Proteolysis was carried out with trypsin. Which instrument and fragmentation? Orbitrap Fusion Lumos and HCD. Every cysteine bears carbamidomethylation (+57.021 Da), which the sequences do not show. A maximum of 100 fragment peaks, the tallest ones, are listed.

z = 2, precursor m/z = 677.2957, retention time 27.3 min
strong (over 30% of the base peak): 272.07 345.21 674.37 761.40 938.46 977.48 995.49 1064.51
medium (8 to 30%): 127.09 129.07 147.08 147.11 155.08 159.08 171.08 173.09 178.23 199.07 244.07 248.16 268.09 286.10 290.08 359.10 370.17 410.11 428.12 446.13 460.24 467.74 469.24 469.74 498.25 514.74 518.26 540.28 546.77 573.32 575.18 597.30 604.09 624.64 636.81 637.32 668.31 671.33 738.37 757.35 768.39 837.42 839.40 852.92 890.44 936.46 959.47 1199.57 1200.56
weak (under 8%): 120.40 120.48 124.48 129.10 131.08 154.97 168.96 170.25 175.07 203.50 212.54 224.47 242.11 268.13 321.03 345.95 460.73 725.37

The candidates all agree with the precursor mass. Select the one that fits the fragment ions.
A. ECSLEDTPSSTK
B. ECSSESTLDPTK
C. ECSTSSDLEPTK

Answer B: ECSSESTLDPTK. Matches among the b and y ions: 5 for A, 11 for B and 6 for C.

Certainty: very high, 99%
Assigned peaks: 129.10 [y1-H2O], 147.08 [internal SS-CO], 147.11 [y1], 175.07 [internal SS], 248.16 [y2], 272.07 [b2-H2O], 290.08 [b2], 345.21 [y3], 359.10 [b3-H2O], 446.13 [b4-H2O], 460.24 [y4], 573.32 [y5], 575.18 [b5-H2O], 674.37 [y6], 761.40 [y7], 890.44 [y8], 959.47 [y9-H2O], 977.48 [y9], 1064.51 [y10]